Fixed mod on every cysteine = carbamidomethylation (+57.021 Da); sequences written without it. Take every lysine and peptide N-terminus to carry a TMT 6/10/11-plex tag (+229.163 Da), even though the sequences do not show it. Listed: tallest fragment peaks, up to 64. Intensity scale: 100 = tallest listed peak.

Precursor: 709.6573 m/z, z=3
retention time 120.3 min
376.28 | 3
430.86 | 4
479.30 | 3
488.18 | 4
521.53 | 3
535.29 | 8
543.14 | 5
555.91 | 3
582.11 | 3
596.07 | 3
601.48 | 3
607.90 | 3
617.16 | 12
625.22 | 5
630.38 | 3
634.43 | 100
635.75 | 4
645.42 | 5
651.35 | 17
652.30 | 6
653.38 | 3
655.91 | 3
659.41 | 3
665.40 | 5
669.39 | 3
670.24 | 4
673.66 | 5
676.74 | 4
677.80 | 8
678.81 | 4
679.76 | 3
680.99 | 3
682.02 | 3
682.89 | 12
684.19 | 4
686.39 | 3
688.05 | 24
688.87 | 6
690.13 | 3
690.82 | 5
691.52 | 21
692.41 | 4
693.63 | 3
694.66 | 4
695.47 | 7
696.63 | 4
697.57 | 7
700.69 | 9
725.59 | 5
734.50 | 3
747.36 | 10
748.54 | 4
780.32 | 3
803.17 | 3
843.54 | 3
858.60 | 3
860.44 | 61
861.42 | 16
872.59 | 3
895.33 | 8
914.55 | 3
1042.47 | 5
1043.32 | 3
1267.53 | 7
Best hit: SSMPDLPGAM(+15.99)DEPYDTR
Probability: 99%
Modified residues: oxidation on M10
Theoretical neutral mass: 2125.9499 Da
Precursor mass error: +0.1 ppm
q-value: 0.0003
Neutral mass: 2125.950 Da
Annotation:
mz,ion
651.35,y_5
780.32,y_6 +E
895.33,y_7 +D
1042.47,y_8 +M(+15.99)
1267.53,y_11 +PGA
634.43,y_11^2
690.82,y_12^2 +L
535.29,b_3 +SSM
747.36,b_5 +PD
860.44,b_6 +L
617.16,b_10^2
376.28,a_2
652.30,y_5 13C
861.42,b_6 13C
1043.32,y_8 13C

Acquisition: Material from Mus musculus was analysed. Proteins were subjected to digestion with trypsin. Run on Orbitrap Fusion Lumos, fragmented with CID. Fragments were measured at unit resolution, so match them within 0.5 m/z.